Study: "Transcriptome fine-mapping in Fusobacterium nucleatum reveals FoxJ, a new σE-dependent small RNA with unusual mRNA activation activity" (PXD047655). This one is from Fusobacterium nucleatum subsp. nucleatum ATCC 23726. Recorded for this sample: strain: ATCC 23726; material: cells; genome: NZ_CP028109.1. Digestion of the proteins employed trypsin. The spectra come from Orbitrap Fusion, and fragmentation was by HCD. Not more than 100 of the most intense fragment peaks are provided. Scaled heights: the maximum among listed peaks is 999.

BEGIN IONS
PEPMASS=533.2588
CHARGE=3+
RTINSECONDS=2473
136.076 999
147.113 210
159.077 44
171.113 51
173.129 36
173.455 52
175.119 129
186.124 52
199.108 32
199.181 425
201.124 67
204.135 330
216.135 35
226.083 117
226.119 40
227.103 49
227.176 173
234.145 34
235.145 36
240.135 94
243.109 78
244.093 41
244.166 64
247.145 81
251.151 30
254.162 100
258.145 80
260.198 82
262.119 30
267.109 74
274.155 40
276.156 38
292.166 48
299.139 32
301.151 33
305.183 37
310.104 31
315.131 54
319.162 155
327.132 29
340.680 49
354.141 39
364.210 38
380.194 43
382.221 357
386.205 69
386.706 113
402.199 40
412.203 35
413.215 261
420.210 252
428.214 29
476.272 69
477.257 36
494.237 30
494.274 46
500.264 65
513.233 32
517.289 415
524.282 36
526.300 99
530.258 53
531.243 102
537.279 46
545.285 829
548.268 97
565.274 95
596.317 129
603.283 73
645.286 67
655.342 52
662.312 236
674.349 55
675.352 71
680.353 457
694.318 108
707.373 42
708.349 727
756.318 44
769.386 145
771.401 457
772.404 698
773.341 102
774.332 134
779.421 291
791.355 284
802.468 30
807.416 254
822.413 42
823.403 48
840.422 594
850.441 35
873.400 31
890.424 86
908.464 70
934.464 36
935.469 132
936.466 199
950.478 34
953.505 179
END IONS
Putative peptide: RPQYYVENQTDGK, probability 0.99
PTMs: none | Elemental formula: C69H104N20O24 | Theoretical neutral mass: 1596.7532 Da | Precursor mass error: +0.8 ppm | Intensity explained: 54% | Bonds covered: 11 of 12 | Source protein: 7TM-HD extracellular (HMPREF0397_0582, D5RBJ7) | Location: 530-542 | Species: Fusobacterium nucleatum | Observed mass: 1596.755 Da | Order not shown by the fragments: R1-P2
Annotated peaks:
imm Y: 136.076
b4: 545.285
b5: 708.349
a5: 680.353
a4: 517.289
b3: 382.221
y2: 204.135
a6: 779.421
y7: 791.355
b6: 807.416
y4: 420.210
y6: 662.312
y1: 147.113
b7: 936.466
y3: 319.162
y7-17: 774.332
int. EN-18: 226.083
y5-17: 531.243
y7-18: 773.341
b2: 254.162
y5: 548.268
y8: 890.424
int. NQ: 243.109
a7: 908.464
y6-17: 645.286
y5-18: 530.258
y2-18: 186.124
int. EN: 244.093
int. PQ: 226.119
y4-18: 402.199
b3-18: 364.210
y3-18: 301.151
y8-17: 873.400
Probably mixed in: ILANEIHEK, charge 2, m/z 533.80; its peaks: b2 227.176, y2 276.156, y3 413.215, y4 526.300, y5 655.342, y6 769.386, y7 840.422, y8 953.505